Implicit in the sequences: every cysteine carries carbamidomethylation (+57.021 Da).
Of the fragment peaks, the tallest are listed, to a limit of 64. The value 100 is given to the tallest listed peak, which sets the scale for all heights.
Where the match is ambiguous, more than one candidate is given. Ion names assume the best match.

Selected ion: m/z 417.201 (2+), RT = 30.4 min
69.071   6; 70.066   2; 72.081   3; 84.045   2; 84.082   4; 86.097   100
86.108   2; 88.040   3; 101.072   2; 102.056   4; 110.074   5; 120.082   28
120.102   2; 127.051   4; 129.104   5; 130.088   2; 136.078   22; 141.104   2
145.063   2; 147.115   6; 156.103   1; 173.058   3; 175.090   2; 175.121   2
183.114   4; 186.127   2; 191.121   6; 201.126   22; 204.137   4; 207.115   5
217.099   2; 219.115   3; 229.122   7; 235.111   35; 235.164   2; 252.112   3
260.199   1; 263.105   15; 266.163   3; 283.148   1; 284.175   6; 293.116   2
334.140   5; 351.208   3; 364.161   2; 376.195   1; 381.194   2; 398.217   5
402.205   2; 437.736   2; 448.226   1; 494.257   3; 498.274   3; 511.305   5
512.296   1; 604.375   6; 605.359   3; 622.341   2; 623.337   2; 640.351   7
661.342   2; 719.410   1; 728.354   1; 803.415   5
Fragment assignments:
y1 147.115
y2 204.137
y3 351.208
y4 498.274
y5 661.342
b2 173.058
y1-18 129.104
y1-17 130.088
y2-18 186.127
a2 145.063
Imm-K-17 84.082
Imm-D 88.040
Imm-F 120.082
Imm-Y 136.078
Proposed sequence: GDYFFGK
Assignment confidence: 80%

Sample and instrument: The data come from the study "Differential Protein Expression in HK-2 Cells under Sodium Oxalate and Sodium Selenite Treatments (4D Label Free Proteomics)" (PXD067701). The analysed material came from Homo sapiens. Sample conditions: strain: HK-2; material: cells. Digestion enzyme: trypsin. Instrument = Q Exactive; fragmentation = HCD.